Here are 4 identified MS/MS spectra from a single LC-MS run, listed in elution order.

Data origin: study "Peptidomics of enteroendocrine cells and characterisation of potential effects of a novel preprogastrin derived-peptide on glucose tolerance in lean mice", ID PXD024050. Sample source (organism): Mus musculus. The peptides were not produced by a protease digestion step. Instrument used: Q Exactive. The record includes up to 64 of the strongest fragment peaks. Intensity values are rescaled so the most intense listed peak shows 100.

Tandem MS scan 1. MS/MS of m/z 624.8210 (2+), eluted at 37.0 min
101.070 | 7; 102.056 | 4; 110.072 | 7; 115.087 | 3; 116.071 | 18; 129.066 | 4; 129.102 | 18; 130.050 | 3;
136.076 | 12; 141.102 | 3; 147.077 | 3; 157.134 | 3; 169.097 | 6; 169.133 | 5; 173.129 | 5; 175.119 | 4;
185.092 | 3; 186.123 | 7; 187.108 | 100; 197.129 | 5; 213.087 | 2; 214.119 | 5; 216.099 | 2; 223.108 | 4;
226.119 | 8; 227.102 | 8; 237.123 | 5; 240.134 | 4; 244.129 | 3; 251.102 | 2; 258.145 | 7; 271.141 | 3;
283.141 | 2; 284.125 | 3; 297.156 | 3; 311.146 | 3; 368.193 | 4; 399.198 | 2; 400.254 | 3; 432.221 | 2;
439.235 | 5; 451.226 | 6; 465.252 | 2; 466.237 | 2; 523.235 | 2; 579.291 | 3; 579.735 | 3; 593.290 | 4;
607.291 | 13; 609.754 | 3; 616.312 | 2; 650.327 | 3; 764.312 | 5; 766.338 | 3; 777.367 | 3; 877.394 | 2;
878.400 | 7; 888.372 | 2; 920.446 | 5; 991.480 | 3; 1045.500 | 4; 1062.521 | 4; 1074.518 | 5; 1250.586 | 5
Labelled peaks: 187.108 y2, 258.145 y3, 214.119 b2, 271.141 b3, 399.198 b5, 920.446 b12, 991.480 b13, 1062.521 b14, 169.097 y2-H2O, 240.134 y3-H2O, 607.291 b8-NH3, 1045.500 b14-NH3, 186.123 a2, 616.312 precursor-NH3^2, 101.070 internal GA-CO, 129.066 internal GA, 226.119 internal GPA, 283.141 internal AGGP, 297.156 internal PAAG, 368.193 internal PAAGA
Peptide candidates: {"NVGAGGPAPAAGAAPA": "90%"}
PTMs: none
Cleavages seen: 6 of 15

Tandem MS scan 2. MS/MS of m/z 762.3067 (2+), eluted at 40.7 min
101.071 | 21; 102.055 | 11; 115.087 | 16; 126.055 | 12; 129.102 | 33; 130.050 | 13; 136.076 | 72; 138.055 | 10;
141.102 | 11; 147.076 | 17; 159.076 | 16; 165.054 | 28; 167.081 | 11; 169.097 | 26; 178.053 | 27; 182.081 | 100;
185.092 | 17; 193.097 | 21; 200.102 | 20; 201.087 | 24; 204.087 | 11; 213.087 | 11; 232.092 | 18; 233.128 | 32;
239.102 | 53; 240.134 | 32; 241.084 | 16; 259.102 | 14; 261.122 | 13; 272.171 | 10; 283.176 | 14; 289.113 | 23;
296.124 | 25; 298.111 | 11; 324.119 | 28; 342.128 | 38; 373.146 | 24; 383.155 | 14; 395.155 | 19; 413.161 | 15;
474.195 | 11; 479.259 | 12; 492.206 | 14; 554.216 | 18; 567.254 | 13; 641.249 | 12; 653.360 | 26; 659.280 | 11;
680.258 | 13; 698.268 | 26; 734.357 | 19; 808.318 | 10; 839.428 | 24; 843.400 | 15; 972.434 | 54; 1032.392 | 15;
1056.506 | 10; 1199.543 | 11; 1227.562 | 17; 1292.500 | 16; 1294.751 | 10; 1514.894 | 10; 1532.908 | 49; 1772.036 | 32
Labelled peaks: 182.081 y1, 239.102 y2, 296.124 y3, 383.155 y4, 554.216 y7, 641.249 y8, 698.268 y9, 1032.392 y13, 1292.500 y15, 232.092 b3, 492.206 b5, 680.258 y9-H2O, 474.195 b5-H2O, 808.318 b9-H2O, 259.102 internal GSGG, 136.076 imm. Y
Peptide candidates: {"SGSPYGGGYGSGGGSGGY": "99%"}
PTMs: none
Cleavages seen: 9 of 17

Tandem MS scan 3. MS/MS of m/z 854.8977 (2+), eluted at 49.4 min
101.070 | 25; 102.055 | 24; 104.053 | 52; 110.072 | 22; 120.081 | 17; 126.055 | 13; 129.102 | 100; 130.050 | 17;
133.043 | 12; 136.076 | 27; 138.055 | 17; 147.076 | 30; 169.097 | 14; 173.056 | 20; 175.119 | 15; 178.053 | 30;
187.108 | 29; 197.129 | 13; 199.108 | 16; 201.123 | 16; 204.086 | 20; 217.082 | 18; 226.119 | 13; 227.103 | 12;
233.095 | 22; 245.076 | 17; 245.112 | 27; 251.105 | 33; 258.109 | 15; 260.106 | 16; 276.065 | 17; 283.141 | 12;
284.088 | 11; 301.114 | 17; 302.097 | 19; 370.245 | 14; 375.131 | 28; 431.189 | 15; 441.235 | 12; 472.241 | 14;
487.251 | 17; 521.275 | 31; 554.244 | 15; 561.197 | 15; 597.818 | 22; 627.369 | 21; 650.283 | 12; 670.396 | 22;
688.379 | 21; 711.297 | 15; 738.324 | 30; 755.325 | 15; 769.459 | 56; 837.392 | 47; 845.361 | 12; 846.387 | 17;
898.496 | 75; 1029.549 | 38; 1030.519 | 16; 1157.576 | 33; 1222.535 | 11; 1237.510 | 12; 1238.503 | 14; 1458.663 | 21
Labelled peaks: 251.105 y2, 370.245 b3, 670.396 b7, 769.459 b8, 898.496 b9, 1029.549 b10, 1157.576 b11, 1458.663 b14, 102.055 y1-H2O, 233.095 y2-H2O, 441.235 b9-NH3^2, 846.387 precursor-NH3^2, 284.088 internal GDE-H2O, 301.114 internal QGD, 302.097 internal GDE, 101.070 imm. Q, 104.053 imm. M
Peptide candidates: {"KIQGGSVVEMQGDEMT": "90%"}
PTMs: none
Cleavages seen: 7 of 15

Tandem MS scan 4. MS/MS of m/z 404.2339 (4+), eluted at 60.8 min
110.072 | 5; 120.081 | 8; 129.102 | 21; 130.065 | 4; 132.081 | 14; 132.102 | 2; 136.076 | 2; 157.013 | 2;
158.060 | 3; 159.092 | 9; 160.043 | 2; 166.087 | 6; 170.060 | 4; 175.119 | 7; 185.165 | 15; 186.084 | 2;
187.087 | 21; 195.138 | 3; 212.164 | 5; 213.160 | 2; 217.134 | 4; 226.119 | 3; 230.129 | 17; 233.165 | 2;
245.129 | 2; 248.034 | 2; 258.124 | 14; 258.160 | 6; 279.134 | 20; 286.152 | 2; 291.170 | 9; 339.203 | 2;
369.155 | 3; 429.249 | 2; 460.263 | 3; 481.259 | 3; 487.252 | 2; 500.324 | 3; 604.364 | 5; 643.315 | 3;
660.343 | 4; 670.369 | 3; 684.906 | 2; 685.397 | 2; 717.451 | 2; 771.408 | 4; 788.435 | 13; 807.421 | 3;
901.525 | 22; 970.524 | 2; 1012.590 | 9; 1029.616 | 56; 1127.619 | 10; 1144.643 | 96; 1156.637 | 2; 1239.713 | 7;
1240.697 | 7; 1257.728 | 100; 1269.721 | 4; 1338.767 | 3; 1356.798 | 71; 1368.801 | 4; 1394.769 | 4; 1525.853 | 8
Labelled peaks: 175.119 y1, 460.263 y3, 660.343 y5, 788.435 y6, 901.525 y7, 1029.616 y8, 1144.643 y9, 1257.728 y10, 1356.798 y11, 258.124 b2, 286.152 y2-H2O, 643.315 y5-NH3, 771.408 y6-NH3, 1012.590 y8-NH3, 1127.619 y9-NH3, 1239.713 y10-H2O, 1240.697 y10-NH3, 1525.853 y12-NH3, 230.129 a2, 185.165 internal VL-CO, 213.160 internal VL, 159.092 imm. W
Peptide candidates: {"AWVLDKLKAERER": "98%"}
PTMs: none
Cleavages seen: 9 of 12